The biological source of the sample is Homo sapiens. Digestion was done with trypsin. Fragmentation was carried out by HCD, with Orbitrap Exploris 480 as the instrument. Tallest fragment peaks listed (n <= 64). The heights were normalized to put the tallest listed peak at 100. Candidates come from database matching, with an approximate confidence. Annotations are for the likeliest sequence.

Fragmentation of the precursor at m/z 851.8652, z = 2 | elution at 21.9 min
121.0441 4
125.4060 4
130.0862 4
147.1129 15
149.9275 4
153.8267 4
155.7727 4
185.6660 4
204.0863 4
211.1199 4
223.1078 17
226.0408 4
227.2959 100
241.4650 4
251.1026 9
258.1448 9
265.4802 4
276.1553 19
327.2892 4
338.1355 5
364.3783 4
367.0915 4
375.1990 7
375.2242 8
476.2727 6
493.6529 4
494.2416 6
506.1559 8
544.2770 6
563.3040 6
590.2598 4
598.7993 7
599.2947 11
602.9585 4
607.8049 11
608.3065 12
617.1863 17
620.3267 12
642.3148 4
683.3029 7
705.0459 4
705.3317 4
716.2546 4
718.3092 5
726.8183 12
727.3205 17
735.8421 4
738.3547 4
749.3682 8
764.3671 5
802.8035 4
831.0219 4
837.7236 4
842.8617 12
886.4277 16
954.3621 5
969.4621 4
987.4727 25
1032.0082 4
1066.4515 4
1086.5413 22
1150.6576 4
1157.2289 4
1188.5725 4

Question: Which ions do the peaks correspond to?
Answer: 987.47 (y9), 1086.54 (y10), 276.16 (y2), 617.19 (b5), 727.32 (y13 2+ 13C), 223.11 (a2), 886.43 (y8), 147.11 (y1), 842.86 (prec-H2O 2+), 620.33 (y6), 726.82 (y13 2+), 608.31 (y11 2+ 13C), 607.80 (y11 2+), 599.29 (y11-NH3 2+), 251.10 (b2), 258.14 (y2-H2O), 375.22 (y3), 749.37 (y7), 683.30 (y12 2+), 598.80 (y11-H2O 2+), 476.27 (y4), 563.30 (y5), 494.24 (y9 2+), 718.31 (y13-NH3 2+), 954.36 (b8), 338.14 (b3), 969.46 (y9-H2O), 716.25 (b6), 130.09 (y1-NH3), 367.09 (int(SC[Trioxidation]Q))

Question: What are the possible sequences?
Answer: SYSC[Trioxidation]QVTHEGSTVEK
Confidence: 90%